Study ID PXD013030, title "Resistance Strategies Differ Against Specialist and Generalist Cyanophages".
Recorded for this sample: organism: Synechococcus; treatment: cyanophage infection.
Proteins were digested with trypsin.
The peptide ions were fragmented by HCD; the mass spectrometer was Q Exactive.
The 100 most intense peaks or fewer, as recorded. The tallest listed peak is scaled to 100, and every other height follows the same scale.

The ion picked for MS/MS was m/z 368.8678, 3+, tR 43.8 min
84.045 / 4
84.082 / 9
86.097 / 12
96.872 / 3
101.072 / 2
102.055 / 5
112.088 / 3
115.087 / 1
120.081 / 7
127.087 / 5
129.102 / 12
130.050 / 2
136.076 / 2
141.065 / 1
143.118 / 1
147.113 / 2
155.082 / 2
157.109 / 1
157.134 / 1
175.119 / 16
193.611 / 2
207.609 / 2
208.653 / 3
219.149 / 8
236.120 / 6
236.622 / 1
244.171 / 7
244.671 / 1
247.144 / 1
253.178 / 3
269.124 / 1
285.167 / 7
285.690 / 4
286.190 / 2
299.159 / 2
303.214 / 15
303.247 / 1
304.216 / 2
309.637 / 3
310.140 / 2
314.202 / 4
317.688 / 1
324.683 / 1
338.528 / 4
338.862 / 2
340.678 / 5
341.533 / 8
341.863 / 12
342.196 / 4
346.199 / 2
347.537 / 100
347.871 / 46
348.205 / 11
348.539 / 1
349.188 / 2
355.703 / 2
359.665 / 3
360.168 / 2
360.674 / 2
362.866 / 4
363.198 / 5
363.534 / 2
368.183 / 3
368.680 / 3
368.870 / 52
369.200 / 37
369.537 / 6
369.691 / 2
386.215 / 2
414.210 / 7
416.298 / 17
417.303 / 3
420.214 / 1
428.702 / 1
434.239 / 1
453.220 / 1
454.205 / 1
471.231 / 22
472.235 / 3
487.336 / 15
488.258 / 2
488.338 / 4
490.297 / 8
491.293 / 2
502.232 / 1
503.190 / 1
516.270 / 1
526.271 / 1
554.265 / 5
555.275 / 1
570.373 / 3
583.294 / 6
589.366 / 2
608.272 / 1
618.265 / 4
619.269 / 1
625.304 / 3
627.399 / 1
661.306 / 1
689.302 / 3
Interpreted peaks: 175.119 -> y1, 303.214 -> y2, 416.298 -> y3, 208.653 -> y3++, 487.336 -> y4, 244.171 -> y4++, 317.688 -> y5++, 346.199 -> y6++, 285.167 -> b2, 414.210 -> b3, 207.609 -> b3++, 471.231 -> b4, 236.120 -> b4++, 618.265 -> b5, 309.637 -> b5++, 689.302 -> b6, 157.109 -> y1-H2O, 570.373 -> y5-CH4SO, 285.690 -> y5-CH4SO++, 314.202 -> y6-CH4SO++, 453.220 -> b4-H2O, 454.205 -> b4-NH3, 554.265 -> b5-CH4SO, 625.304 -> b6-CH4SO, 386.215 -> a3, 661.306 -> a6, 347.537 -> precursor-CH4SO+++, 362.866 -> precursor-H2O+++, 363.198 -> precursor-NH3+++, 368.870 -> precursor+++, 84.045 -> imm E-H2O, 84.082 -> imm K-NH3, 86.097 -> imm L/I, 101.072 -> imm Q, 102.055 -> imm E, 112.088 -> imm R-NH3, 236.622 -> b4++ 13C, 244.671 -> y4++ 13C, 286.190 -> y5-CH4SO++ 13C, 304.216 -> y2 13C, 310.140 -> b5++ 13C, 347.871 -> precursor-CH4SO+++ 13C, 348.205 -> precursor-CH4SO+++ 13C2, 348.539 -> precursor-CH4SO+++ 13C3, 363.534 -> precursor-NH3+++ 13C, 417.303 -> y3 13C, 472.235 -> b4 13C, 488.338 -> y4 13C, 619.269 -> b5 13C
Peptide: RQEGM[Oxidation]ALKR, fairly confident
Formula: C44H81N17O14S
Monoisotopic mass: 1103.5870 Da
Mass error: -4.9 ppm
Share of listed intensity explained: 70%
Backbone bonds with an ion: 7 of 8
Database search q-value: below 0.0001
Precursor neutral mass: 1103.582 Da
Order taken from the database: R1-Q2